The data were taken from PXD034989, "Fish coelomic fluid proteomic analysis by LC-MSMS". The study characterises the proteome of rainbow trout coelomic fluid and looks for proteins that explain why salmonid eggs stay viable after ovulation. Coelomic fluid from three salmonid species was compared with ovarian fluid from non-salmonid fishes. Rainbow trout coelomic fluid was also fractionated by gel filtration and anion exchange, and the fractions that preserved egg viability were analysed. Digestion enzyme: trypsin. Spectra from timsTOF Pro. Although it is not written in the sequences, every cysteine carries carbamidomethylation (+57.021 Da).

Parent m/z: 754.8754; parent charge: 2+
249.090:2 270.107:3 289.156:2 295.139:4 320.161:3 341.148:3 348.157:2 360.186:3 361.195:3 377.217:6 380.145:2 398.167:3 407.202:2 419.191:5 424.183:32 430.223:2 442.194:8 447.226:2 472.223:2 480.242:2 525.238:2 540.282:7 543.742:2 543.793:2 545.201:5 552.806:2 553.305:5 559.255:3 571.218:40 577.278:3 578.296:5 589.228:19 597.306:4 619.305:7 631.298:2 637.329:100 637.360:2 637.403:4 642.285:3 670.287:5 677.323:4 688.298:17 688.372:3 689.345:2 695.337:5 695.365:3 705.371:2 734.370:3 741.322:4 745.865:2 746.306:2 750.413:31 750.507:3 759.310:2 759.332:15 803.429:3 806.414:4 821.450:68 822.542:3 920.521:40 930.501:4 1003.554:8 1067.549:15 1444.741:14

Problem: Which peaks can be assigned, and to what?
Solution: 377.217 is y3, 540.282 is y4, 637.329 is y5, 750.413 is y6, 821.450 is y7, 920.521 is y8, 1067.549 is y9, 270.107 is b3, 341.148 is b4, 442.194 is b5, 589.228 is b6, 688.298 is b7, 759.332 is b8, 360.186 is y3-17, 803.429 is y7-18, 1003.554 is y9-64, 424.183 is b5-18, 571.218 is b6-18, 670.287 is b7-18, 695.337 is b8-64, 741.322 is b8-18, 745.865 is precursor-18^2+, 249.090 is int(TM(ox)), 348.157 is int(TM(ox)V)

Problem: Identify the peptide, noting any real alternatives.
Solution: (pyro)-QASATM(ox)VALPYTTR
Est. probability: 0.99

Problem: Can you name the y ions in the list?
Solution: y3, y4, y5, y6, y7, y8 and y9.

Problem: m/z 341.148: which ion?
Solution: m/z 341.148 corresponds to b4, i.e. the first 4 residues (QASA), charge 1+.